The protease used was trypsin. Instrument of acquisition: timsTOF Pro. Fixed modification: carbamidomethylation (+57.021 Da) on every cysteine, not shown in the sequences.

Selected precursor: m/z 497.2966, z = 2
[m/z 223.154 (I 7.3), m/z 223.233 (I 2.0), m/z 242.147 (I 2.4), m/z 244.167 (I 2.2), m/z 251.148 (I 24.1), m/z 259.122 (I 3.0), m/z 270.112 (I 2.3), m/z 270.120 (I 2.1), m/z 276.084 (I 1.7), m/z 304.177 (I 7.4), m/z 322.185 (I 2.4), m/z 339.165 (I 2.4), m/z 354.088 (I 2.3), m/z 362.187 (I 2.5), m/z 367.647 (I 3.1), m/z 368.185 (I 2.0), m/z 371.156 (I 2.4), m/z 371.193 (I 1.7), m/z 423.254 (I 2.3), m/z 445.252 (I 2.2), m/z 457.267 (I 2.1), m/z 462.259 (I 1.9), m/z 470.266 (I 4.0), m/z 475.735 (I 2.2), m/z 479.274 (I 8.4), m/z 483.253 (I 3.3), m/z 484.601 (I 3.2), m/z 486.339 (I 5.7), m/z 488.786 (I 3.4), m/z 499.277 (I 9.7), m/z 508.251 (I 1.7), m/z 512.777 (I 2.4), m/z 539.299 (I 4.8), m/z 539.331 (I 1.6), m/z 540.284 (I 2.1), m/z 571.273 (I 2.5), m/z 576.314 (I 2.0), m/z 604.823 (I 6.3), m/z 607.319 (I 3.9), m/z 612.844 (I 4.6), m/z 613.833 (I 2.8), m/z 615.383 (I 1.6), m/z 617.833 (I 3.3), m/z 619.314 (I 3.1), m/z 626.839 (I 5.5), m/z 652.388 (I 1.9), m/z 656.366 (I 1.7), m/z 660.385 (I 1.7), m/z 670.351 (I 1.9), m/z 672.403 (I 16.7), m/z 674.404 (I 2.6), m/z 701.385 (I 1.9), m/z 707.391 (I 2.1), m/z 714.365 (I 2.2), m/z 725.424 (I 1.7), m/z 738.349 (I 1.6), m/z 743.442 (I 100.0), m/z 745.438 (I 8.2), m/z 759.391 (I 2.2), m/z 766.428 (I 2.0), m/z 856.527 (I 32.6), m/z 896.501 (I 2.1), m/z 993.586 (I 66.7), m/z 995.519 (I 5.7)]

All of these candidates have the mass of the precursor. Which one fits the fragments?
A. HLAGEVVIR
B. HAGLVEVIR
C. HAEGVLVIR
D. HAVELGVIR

It's A: HLAGEVVIR. Counting the matched b and y ions gives 9 for A, 3 for B, 2 for C and 2 for D.

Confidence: 99%
Identified fragments: 486.339 is y4, 615.383 is y5, 672.403 is y6, 743.442 is y7, 856.527 is y8, 251.148 is b2, 322.185 is b3, 508.251 is b5, 607.319 is b6, 725.424 is y7-H2O, 304.177 is b3-H2O, 223.154 is a2, 488.786 is prec-NH3^2+, 993.586 is prec, 242.147 is internal LAG, 371.193 is internal LAGE